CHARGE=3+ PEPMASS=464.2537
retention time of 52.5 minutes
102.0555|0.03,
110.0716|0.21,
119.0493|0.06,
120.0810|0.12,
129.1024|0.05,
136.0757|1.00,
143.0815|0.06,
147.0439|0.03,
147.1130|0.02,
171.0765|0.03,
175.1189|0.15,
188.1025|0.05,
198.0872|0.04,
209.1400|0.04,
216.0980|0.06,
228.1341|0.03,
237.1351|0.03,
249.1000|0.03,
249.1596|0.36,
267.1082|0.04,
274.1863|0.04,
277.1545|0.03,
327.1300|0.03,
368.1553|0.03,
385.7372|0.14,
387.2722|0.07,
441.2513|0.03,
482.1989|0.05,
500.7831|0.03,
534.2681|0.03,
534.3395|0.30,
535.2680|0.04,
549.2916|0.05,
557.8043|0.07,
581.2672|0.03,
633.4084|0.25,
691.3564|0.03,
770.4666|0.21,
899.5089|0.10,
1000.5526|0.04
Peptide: YINTEHVFLVR [99%]
Cleavages seen: 9 of 10
Protein match: Nuclear RNA export factor 2 (nxf2, Q9VV73)
Residues: 364-374
Taxon: Drosophila melanogaster
Precursor neutral mass: 1389.739 Da
Stretches of unproven order: Y1-I2
What each peak is: 175.1189 [y1+] | 274.1863 [y2+] | 387.2722 [y3+] | 534.3395 [y4+] | 633.4084 [y5+] | 770.4666 [y6+] | 385.7372 [y6++] | 899.5089 [y7+] | 1000.5526 [y8+] | 500.7831 [y8++] | 557.8043 [y9++] | 277.1545 [b2+] | 441.2513 [y7-H2O++] | 549.2916 [y9-NH3++] | 249.1596 [a2+] | 188.1025 [internal-NT-CO] | 198.0872 [internal-NT-H2O] | 209.1400 [internal-HV-CO] | 216.0980 [internal-NT] | 228.1341 [internal-IN] | 237.1351 [internal-HV] | 249.1000 [internal-EH-H2O] | 267.1082 [internal-EH] | 368.1553 [internal-TEH] | 482.1989 [internal-NTEH] | 102.0555 [E immonium] | 110.0716 [H immonium] | 120.0810 [F immonium] | 136.0757 [Y immonium]

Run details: The sample was taken from Drosophila melanogaster. enzyme=trypsin. Mass spectrometer: Q Exactive. Fragmentation method: HCD.